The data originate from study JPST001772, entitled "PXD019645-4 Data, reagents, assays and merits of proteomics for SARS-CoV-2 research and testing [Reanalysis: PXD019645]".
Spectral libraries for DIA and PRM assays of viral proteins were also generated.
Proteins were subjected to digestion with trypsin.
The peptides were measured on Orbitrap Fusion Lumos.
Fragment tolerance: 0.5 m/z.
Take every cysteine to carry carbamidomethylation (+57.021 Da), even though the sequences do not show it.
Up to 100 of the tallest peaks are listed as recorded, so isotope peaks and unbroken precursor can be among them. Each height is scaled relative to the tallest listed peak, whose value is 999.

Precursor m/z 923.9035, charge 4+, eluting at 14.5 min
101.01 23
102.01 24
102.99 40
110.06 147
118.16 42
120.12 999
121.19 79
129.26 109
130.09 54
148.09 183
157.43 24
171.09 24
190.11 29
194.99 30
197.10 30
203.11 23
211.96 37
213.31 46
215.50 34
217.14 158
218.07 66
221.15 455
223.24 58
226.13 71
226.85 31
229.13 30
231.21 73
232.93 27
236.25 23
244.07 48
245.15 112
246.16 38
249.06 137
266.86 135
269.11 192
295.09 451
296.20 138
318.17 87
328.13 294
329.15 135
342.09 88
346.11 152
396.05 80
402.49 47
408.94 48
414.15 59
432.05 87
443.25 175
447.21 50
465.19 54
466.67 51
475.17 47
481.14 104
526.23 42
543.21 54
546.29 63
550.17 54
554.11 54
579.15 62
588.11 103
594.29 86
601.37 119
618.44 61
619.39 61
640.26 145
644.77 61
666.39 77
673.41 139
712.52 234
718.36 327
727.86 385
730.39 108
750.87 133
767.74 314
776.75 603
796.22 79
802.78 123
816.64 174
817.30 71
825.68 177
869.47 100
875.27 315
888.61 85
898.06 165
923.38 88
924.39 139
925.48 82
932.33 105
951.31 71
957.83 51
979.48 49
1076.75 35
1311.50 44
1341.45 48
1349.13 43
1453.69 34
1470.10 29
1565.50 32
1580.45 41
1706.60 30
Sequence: ERFPAESDKDALEDHMDGHFFFSTQDPFTFE, probability 0.99
Mods: none; Formula: C166H226N40O55S; Calculated monoisotopic mass: 3691.5838 Da; Matched intensity: 40%; Bond coverage: 17 of 30; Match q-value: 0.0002; Neutral mass: 3691.585 Da; Order not fixed by the main ion series: E1-F3, P4-A5, K9-D10, L12-D14, H15-D17, G18-H19, S23-D26
Peak assignments: 148.09 = y(1)+, 295.09 = y(2)+, 396.05 = y(3)+, 543.21 = y(4)+, 640.26 = y(5)+, 1706.60 = y(14)+, 816.64 = y(20)+++, 217.14 = b(3)++, 601.37 = b(5)+, 730.39 = b(6)+, 817.30 = b(7)+, 932.33 = b(8)+, 466.67 = b(8)++, 588.11 = b(10)++, 802.78 = b(14)++, 727.86 = b(19)+++, 776.75 = b(20)+++, 1311.50 = b(22)++, 269.11 = b(2)-NH3+, 102.01 = a(1)+, 825.68 = y(13)++ or b(21)+++, 110.06 = immonium H, 120.12 = immonium F